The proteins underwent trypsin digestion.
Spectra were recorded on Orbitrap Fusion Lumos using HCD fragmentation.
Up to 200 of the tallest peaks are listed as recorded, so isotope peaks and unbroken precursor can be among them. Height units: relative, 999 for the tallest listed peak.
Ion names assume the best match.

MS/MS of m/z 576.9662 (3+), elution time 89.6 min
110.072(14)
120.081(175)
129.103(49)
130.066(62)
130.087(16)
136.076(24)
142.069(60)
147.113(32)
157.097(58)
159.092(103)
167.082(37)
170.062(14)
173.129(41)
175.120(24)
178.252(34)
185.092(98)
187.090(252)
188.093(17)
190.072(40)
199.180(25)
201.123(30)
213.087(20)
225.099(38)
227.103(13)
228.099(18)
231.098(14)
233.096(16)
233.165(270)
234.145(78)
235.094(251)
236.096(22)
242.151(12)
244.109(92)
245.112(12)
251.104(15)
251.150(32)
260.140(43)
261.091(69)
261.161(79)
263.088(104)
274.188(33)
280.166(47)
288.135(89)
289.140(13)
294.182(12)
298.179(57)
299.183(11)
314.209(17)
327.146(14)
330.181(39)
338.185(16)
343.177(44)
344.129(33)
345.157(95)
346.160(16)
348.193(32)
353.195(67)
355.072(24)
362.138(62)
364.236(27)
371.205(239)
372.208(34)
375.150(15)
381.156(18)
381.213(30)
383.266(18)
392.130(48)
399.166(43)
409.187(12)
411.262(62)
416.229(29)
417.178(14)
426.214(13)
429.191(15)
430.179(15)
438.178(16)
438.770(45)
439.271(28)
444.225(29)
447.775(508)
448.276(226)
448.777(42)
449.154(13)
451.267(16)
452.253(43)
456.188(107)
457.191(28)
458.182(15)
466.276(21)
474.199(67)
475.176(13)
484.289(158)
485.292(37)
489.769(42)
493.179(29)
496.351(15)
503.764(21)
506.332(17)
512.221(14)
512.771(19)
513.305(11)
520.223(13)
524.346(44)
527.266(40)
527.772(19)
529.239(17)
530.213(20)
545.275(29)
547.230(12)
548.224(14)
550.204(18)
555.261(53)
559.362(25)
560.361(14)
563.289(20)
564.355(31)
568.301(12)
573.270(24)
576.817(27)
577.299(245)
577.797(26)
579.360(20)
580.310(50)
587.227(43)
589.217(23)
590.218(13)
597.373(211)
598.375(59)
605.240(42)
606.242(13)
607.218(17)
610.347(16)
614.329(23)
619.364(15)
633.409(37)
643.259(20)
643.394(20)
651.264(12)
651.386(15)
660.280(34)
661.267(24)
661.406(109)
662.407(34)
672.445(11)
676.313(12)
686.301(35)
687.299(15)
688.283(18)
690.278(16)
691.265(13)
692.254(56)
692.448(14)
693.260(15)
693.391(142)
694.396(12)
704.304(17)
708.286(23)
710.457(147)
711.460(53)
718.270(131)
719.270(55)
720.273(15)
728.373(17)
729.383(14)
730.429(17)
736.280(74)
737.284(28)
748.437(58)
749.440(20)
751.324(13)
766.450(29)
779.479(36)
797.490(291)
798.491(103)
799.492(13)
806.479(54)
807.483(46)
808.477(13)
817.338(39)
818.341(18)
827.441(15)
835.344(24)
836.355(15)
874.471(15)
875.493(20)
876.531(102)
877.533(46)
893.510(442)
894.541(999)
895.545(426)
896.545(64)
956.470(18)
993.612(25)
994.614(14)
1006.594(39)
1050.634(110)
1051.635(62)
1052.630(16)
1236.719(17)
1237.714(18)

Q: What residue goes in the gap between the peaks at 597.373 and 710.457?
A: The gap comes to 113.084. The residue that fits is leucine or isoleucine (L/I), residue mass 113.084.

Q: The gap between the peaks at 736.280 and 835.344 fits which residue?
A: Gap: 99.064 | Match: valine (V) | Residue mass: 99.068

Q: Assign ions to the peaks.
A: 110.07 [H immonium] | 129.10 [y1-18] | 130.09 [y1-17] | 147.11 [y1] | 157.10 [int GV] | 159.09 [W immonium] | 167.08 [int PS-18] | 173.13 [int SI-28] | 185.09 [int PS] | 201.12 [int SI] | 213.09 [int ET-18] | 225.10 [int HS] | 231.10 [int ET] | 233.10 [int ME-28] | 234.15 [y2] | 235.09 [a2] | 236.10 [a2+i] | 244.11 [int WG] | 245.11 [int WG+i] | 251.15 [int LH] | 260.14 [int TW-28] | 261.09 [int ME] | 263.09 [b2] | 280.17 [int PSI-18] | 288.14 [int TW] | 289.14 [int TW+i] | 298.18 [int PSI] | 299.18 [int PSI+i] | 314.21 [int SIL] | 327.15 [int TWG-18] | 338.19 [int LHS] | 343.18 [int WGV] | 344.13 [int MET-18] | 345.16 [int TWG] | 346.16 [int TWG+i] | 353.20 [y3-18] | 362.14 [int MET] | 364.24 [int LLH] | 371.21 [y3] | 372.21 [y3+i] | 392.13 [b3] | 399.17 [int ETW-18] | 411.26 [int PSIL] | 417.18 [int ETW] | 438.77 [y8-18(2+)] | 439.27 [y8-18(2+)+i] | 444.23 [int TWGV] | 447.78 [y8(2+)] | 448.28 [y8(2+)+i] | 448.78 [y8(2+)+2i] | 451.27 [int LLHS] | 466.28 [y4-18] | 474.20 [int ETWG] | 484.29 [y4] | 485.29 [y4+i] | 493.18 [b4] | 524.35 [int PSILL] | 579.36 [y5-18] | 597.37 [y5] | 598.38 [y5+i] | 610.35 [y11-17(2+)] | 661.41 [int PSILLH] | 662.41 [int PSILLH+i] | 692.45 [y6-18] | 708.29 [a6] | 710.46 [y6] | 711.46 [y6+i] | 718.27 [b6-18] | 719.27 [b6-18+i] | 720.27 [b6-18+2i] | 736.28 [b6] | 737.28 [b6+i] | 779.48 [y7-18] | 797.49 [y7] | 798.49 [y7+i] | 799.49 [y7+2i] | 817.34 [b7-18] | 818.34 [b7-18+i] | 835.34 [b7] | 876.53 [y8-18] | 877.53 [y8-18+i] | 894.54 [y8] | 895.55 [y8+i] | 896.55 [y8+2i] | 993.61 [y9] | 994.61 [y9+i] | 1050.63 [y10] | 1051.64 [y10+i] | 1052.63 [y10+2i] | 1236.72 [y11] | 1237.71 [y11+i]

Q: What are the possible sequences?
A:
1. MMETWGVPSILLHSK (confidence 0.99)

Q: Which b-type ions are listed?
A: b2, b3, b4, b6 and b7.

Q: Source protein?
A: Glutamate synthase (NADPH) GltB2 subunit (Moth_1179, Q2RJ96), residues 352 to 366 (not unique: other genes encoding it, 3).

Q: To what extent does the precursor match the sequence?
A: Taking 576.9652 as the calculated m/z, the error equals +1.7 ppm.

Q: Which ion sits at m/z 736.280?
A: It is b6 at m/z 736.280: the first 6 residues (MMETWG), charge 1+.